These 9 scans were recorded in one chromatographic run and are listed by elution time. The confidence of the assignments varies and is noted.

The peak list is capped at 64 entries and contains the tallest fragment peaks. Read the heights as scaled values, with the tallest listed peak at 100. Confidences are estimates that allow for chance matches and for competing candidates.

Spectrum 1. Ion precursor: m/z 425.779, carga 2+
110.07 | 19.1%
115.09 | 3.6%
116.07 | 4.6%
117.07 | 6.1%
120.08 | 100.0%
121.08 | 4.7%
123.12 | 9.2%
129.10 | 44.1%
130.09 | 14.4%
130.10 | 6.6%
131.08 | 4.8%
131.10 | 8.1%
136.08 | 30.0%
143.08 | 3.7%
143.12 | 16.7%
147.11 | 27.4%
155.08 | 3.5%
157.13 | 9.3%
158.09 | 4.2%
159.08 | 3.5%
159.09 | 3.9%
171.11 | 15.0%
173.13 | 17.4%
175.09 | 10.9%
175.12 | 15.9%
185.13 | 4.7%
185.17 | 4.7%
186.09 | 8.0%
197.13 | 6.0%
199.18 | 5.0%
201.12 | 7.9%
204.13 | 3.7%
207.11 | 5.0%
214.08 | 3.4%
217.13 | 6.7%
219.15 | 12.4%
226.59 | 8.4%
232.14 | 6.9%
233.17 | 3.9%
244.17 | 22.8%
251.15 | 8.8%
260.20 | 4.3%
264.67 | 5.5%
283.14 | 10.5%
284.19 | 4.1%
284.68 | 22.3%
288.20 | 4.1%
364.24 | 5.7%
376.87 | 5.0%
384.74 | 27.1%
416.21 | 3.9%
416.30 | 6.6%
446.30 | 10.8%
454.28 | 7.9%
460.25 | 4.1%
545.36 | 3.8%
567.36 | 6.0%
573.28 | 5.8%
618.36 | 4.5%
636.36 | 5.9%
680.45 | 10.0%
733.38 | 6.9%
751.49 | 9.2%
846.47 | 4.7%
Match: VALLHLGK, probability 0.95
Bond coverage: 6 of 7
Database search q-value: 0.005
Precursor neutral mass: 849.543 Da
Fragment annotation: imm H (110.07); y1-H2O (129.10); y1-NH3 (130.09); a2 (143.12); y1 (147.11); b2 (171.11); y2 (204.13); y5++ (284.19); y4 (454.28); y5 (567.36); y6 (680.45); y7 (751.49)

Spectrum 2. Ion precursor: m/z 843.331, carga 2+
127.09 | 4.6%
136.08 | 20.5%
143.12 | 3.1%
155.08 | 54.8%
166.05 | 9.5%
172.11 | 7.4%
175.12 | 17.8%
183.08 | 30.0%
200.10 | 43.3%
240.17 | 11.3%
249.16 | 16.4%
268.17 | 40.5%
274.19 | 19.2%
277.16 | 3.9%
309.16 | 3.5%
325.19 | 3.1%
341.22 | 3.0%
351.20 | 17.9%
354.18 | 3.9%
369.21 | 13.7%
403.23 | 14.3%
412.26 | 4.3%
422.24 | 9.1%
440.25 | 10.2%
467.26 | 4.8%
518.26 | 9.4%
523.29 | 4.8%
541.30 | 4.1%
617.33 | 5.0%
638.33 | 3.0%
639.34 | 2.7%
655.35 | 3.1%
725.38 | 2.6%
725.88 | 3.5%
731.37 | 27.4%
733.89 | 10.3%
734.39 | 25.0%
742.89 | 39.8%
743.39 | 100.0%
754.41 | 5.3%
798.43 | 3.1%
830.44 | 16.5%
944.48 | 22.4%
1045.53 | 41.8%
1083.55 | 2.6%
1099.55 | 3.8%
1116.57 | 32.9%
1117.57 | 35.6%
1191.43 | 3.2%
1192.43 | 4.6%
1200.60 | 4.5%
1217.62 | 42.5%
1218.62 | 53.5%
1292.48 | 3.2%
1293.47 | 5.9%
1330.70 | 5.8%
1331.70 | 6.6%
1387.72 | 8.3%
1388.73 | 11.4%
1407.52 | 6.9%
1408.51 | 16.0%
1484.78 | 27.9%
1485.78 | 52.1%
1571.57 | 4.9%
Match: no confident match
Precursor neutral mass: 1684.647 Da
Some peaks fit a peptide that may have been co-isolated: AQPGLTATNVNVDEVR, charge 2, m/z 842.44; its peaks: y1 (175.12); b2 (200.10); y2 (274.19); b4 (354.18); y3 (403.23); b5 (467.26); y4 (518.26); y5 (617.33); y6 (731.37); y7 (830.44); y8 (944.48); y9 (1045.53); y10 (1116.57); y11 (1217.62); y12 (1330.70); y13 (1387.72); y14 (1484.78)

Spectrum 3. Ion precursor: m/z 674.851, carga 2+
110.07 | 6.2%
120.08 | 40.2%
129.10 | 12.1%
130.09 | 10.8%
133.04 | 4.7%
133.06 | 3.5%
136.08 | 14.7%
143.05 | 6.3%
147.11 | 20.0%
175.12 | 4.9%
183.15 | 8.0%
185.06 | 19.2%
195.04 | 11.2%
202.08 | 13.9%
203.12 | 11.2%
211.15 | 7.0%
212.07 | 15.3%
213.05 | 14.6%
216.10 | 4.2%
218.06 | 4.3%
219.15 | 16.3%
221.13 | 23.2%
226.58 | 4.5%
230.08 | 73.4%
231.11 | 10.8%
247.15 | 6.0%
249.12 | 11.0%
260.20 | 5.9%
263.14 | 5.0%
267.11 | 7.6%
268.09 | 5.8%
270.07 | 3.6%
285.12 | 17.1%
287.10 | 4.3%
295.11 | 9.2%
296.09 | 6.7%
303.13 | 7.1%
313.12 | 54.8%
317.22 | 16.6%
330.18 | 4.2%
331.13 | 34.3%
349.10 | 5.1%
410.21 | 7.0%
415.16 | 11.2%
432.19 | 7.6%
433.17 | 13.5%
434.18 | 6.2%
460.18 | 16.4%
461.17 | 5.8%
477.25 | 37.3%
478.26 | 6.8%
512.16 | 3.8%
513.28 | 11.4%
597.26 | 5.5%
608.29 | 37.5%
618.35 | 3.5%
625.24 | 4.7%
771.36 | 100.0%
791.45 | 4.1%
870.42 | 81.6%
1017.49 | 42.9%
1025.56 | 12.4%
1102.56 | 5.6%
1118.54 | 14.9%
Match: no peptide assigned
Precursor neutral mass: 1347.687 Da
Some peaks fit a peptide that may have been co-isolated: DNTFVYMC(+57.02)GLK, charge 2, m/z 674.31; its peaks: y1 (147.11); b2 (230.08); y2 (260.20); y3 (317.22); b3 (331.13); y4 (477.25); y5 (608.29); y6 (771.36); y7 (870.42); y8 (1017.49); y9 (1118.54)

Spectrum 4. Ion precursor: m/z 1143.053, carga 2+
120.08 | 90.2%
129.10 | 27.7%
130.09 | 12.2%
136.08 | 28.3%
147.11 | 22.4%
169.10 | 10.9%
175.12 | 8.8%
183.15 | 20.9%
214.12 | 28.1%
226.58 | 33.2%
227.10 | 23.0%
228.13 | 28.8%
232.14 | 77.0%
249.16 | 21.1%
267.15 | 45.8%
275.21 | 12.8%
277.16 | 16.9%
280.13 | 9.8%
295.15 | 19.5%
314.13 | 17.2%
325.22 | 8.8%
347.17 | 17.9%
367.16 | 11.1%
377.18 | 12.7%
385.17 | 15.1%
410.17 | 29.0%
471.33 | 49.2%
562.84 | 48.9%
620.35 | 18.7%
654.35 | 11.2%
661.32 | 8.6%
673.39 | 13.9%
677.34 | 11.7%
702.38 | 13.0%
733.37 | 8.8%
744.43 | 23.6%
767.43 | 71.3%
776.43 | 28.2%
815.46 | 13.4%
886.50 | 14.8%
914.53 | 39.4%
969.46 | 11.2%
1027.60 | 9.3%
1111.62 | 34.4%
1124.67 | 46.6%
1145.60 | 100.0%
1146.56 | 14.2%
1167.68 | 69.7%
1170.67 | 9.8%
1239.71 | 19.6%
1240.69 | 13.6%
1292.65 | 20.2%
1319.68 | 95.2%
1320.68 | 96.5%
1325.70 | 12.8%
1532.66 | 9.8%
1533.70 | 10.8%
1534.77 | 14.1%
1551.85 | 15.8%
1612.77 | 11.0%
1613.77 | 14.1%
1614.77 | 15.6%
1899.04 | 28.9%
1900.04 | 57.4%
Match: unassigned
Precursor neutral mass: 2284.091 Da

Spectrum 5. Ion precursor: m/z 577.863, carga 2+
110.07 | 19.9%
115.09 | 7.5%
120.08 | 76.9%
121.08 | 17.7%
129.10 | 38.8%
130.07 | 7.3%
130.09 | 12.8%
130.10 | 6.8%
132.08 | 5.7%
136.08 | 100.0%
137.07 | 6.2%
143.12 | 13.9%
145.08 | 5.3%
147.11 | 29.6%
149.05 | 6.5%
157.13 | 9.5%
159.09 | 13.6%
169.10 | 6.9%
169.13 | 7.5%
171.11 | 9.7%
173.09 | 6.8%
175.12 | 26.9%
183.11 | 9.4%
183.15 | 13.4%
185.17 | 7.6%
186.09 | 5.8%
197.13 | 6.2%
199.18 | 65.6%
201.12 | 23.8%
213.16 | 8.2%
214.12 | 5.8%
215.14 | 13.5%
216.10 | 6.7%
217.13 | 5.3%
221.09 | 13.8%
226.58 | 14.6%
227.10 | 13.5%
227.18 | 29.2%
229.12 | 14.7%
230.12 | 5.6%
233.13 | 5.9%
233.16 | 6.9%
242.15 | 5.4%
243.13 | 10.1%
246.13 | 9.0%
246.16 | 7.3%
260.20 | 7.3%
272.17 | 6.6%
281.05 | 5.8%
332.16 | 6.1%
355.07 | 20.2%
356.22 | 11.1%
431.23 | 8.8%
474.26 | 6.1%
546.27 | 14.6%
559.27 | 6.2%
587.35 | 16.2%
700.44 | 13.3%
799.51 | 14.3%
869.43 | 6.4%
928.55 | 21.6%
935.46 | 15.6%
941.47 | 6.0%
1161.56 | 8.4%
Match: LLEVLLNNVK, probability 0.95
Bond coverage: 6 of 9
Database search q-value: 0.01
Precursor neutral mass: 1153.711 Da
Fragment annotation: y1-H2O (129.10); y1-NH3 (130.09); y1 (147.11); a2 (199.18); b2 (227.18); b3 (356.22); y4 (474.26); y5 (587.35); y6 (700.44); y7 (799.51); y8 (928.55)

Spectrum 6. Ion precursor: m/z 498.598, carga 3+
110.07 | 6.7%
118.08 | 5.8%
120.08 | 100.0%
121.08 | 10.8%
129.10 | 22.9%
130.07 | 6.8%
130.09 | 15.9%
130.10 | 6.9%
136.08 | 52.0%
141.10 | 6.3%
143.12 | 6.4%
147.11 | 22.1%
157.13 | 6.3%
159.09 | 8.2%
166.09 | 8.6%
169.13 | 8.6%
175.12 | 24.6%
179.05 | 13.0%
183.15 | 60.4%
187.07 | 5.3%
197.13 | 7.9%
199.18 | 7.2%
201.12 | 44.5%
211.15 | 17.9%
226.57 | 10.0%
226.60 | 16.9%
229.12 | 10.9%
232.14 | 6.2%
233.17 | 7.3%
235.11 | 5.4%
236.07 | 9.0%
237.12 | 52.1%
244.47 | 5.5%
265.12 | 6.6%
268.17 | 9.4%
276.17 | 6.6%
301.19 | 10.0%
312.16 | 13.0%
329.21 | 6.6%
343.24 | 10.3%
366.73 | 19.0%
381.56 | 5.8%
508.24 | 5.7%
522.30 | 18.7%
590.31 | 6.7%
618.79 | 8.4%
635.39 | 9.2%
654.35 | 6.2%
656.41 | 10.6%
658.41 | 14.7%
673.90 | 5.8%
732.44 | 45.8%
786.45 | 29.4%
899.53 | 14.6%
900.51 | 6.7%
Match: no reliable match
Precursor neutral mass: 1492.772 Da

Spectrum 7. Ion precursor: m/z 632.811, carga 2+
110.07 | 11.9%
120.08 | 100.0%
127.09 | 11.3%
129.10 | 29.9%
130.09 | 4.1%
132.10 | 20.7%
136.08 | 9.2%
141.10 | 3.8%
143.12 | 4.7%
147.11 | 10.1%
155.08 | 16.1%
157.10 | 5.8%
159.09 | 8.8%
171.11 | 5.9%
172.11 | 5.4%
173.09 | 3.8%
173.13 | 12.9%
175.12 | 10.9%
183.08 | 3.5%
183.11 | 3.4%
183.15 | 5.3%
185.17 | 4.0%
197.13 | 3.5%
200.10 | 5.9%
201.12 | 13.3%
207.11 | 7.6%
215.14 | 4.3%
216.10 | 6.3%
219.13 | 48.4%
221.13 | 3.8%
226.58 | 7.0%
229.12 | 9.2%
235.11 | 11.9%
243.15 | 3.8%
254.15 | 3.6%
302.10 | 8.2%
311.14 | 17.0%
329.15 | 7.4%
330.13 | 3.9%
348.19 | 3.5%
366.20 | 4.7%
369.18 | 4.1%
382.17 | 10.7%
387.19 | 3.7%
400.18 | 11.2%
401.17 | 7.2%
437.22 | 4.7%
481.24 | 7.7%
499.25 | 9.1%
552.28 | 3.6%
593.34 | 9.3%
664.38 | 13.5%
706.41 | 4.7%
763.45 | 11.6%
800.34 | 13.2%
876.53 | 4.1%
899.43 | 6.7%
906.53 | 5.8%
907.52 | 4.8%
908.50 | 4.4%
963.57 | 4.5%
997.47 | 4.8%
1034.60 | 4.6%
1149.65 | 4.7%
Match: unknown
Precursor neutral mass: 1263.607 Da

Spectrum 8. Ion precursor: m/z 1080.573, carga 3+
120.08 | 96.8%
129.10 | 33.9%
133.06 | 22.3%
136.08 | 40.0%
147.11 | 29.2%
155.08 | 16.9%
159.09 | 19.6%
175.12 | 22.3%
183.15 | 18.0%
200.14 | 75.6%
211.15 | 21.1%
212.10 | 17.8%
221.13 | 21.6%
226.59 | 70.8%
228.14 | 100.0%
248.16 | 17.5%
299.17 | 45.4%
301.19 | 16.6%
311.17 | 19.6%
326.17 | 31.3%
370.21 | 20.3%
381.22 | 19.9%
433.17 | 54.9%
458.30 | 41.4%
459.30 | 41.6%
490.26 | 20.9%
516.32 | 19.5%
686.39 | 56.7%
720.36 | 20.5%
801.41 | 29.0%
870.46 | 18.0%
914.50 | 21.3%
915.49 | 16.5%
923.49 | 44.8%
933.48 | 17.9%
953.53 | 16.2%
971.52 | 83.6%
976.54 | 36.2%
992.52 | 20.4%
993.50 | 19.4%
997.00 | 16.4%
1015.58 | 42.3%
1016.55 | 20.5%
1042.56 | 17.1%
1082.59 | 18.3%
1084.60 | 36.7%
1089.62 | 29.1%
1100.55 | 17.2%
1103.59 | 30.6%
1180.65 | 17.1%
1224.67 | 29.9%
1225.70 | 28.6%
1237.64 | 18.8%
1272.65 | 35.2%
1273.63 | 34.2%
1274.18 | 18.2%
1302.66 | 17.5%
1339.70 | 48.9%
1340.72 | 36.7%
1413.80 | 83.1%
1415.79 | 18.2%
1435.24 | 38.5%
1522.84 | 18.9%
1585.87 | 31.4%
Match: TAFAVALGHAATLDPSITFSALIGIDPVAGTNK, probability 0.90
Bond coverage: 9 of 32
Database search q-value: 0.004
Precursor neutral mass: 3238.697 Da
Fragment annotation: imm F (120.08); y1-H2O (129.10); y1 (147.11); b2-H2O (155.08); internal VAG (228.14); internal LDP (326.17); b5 (490.26); y7 (686.39); y8 (801.41); y9 (914.50); y10 (971.52); b11-H2O (992.52); y11 (1084.60); y12-NH3 (1180.65); b13 (1224.67); b14 (1339.70); y16-H2O (1585.87)

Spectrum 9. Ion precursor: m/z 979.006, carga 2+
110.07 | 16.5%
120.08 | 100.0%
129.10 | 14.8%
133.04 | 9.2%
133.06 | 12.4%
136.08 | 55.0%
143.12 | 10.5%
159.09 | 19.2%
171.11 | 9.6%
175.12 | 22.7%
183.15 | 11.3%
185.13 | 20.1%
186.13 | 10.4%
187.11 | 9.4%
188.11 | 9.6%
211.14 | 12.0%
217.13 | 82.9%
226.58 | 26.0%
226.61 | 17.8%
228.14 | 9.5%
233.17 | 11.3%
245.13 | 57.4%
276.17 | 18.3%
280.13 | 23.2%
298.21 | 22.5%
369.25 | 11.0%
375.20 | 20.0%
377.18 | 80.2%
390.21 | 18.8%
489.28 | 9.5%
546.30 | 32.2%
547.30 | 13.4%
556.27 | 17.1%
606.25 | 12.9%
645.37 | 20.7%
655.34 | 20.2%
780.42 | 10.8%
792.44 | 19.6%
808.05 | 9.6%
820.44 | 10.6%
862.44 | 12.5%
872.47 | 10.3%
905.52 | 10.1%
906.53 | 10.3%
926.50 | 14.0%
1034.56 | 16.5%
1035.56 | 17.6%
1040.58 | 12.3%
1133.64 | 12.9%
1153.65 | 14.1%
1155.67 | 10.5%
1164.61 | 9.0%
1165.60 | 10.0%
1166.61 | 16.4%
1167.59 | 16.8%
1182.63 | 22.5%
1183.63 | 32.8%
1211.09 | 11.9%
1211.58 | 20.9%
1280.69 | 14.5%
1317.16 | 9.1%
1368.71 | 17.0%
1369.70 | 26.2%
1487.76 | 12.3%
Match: unknown
Precursor neutral mass: 1955.997 Da
Some peaks fit a peptide that may have been co-isolated: AVAGEAGVPFFSC(+57.02)AASEFVELFVGVGASR, charge 3, m/z 977.82; its peaks: b2 (171.11); y1 (175.12); y4 (390.21); y5 (489.28); b7 (556.27); y7 (645.37); b8 (655.34); y8 (792.44); y9 (905.52); y10 (1034.56); y11 (1133.64)

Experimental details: The sample originates from Arabidopsis thaliana. The sample: strain: Col-0; genotype: wild type; treatment: 15N metabolic labelling. Proteins were proteolysed with trypsin. How were the spectra acquired? On Orbitrap Exploris 240, using HCD.